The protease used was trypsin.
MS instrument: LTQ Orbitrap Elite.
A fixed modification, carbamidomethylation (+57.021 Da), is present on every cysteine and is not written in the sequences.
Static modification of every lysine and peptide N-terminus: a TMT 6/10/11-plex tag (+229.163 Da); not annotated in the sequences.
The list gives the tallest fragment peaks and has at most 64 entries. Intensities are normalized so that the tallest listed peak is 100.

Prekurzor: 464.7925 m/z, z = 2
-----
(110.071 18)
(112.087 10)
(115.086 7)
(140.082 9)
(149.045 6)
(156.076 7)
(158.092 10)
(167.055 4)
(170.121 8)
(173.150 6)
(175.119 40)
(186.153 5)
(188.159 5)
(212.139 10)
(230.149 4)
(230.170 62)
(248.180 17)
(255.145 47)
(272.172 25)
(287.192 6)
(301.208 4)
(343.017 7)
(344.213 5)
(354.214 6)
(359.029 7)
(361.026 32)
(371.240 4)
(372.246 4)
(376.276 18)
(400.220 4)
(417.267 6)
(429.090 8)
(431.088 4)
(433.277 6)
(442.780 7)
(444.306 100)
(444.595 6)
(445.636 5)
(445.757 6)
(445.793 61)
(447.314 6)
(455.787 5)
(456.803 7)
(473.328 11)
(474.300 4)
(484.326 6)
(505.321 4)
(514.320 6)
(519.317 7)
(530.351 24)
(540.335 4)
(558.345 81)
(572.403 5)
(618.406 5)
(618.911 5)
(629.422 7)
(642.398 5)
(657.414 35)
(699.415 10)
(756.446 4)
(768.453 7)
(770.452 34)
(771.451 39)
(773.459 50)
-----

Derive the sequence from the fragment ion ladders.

Precursor at m/z 464.7925 and 2+, hence neutral mass 927.570 Da.

The y-ion series, read from the C-terminus, with a start of 19.018 (water plus a proton):
y1 175.119: +156.101 = R
y2 272.172: +97.053 = P
y3 371.240: +99.068 = V
y4 484.326: +113.086 = L/I
y6 642.398: +158.072 = a gap that could be A + S, or G + T
MH+ exceeds the last y ion by 286.18, corresponding to G with the terminal +229.16

b series from the N-terminal end, starting value H+ (1.007):
b1 287.192: +286.185 = G with the terminal +229.16
b2 344.213: +57.021 = G
b4 558.345: +214.132 = a gap that could be L/I + T
b5 657.414: +99.069 = V
Last b ion to whole peptide (MH+, less water): 253.15 = a gap that could be P + R

Between the cleavages of b 344.213 and y 484.326, by the precursor mass: 101.05 = T

It matches GGTIVPR, which is 927.570 Da by calculation. Caveat: nothing in these steps tells L from I.

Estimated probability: 99%
Peak labels: [(112.087, "imm(R-NH3)"), (158.092, "y1-NH3"), (175.119, "y1"), (230.170, "tag ion"), (255.145, "y2-NH3"), (272.172, "y2"), (287.192, "b1"), (344.213, "b2"), (354.214, "y3-NH3"), (371.240, "y3"), (417.267, "a3"), (455.787, "prec-H2O++"), (484.326, "y4"), (530.351, "a4"), (540.335, "b4-H2O"), (558.345, "b4"), (629.422, "a5"), (642.398, "y6"), (657.414, "b5")]